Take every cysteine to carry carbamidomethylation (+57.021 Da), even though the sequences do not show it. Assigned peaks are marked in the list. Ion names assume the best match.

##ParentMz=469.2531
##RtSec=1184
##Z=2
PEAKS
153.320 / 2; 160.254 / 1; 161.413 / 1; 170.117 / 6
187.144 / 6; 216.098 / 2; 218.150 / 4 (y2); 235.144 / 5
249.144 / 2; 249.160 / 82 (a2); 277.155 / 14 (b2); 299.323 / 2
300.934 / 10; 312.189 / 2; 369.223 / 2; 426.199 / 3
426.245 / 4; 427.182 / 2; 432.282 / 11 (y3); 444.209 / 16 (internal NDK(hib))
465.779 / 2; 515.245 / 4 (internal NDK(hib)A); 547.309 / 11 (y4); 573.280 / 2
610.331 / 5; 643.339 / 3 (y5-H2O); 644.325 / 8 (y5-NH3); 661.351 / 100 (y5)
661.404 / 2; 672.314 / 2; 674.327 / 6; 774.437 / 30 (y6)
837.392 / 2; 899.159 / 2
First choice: YLNDK(hib)AK (fairly high)
Modifications: hydroxyisobutyrylation on K5
Chemical formula: C42H68N10O14
Calculated mass: 936.4916 Da
Mass error: +0.0 ppm
Share of listed intensity explained: 80%
Bonds covered: 5 of 6
Neutral mass: 936.492 Da
Order not fixed by the main ion series: A6-K7

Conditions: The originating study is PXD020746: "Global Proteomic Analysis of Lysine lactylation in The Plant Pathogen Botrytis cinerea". Proteome-wide survey of lysine lactylation in the necrotrophic plant pathogen Botrytis cinerea. Mycelial proteins from a pooled set of cultures were digested, lactylated peptides were enriched with a pan anti-lactyllysine antibody and identified by LC-MS/MS; there is no comparison between conditions. Sample details: organism: Botrytis cinerea; strain: B05.10; material: mycelium; genotype: wild type; medium: YEPD; extract: anti-lactyllysine enriched tryptic peptides. Peptides were generated by digestion with trypsin. Which instrument and fragmentation? Q Exactive HF and HCD.